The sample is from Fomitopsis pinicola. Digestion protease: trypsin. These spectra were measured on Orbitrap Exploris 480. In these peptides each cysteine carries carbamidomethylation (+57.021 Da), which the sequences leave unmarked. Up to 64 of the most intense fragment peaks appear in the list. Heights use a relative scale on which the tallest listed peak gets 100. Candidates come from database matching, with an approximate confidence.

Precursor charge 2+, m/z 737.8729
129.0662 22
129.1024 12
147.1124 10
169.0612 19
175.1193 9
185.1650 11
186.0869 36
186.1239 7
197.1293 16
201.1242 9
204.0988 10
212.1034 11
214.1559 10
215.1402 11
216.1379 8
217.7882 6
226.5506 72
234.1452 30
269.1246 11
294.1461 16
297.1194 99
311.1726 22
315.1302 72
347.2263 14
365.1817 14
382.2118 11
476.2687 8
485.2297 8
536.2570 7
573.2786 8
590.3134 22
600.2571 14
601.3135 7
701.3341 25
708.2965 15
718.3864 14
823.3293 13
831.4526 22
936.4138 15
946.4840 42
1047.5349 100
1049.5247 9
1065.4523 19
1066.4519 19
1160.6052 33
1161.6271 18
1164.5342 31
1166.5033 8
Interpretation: EGQITDLQNEISK
Confidence in the match: near certain
Calculated mass: 1473.7311 Da
Backbone bonds with an ion: 10 of 12
Precursor neutral mass: 1473.731 Da
Peak identities: y1-18 = 129.1024; y1 = 147.1124; b2-18 = 169.0612; int(GQ) = 186.0869; int(IT-18) = 197.1293; int(IS) = 201.1242; int(IT) = 215.1402; y2-18 = 216.1379; y2 = 234.1452; b3-18 = 297.1194; b3 = 315.1302; y3 = 347.2263; y4 = 476.2687; y5-17 = 573.2786; y5 = 590.3134; y6-17 = 701.3341; y6 = 718.3864; y7 = 831.4526; y8 = 946.4840; y9 = 1047.5349; y10 = 1160.6052
Likely also present: NPVVELDGDEMTR, 2+, precursor 737.85. Ions: y1 = 175.1193; b2 = 212.1034; b3 = 311.1726; y6 = 708.2965; y7 = 823.3293; y8 = 936.4138; y9 = 1065.4523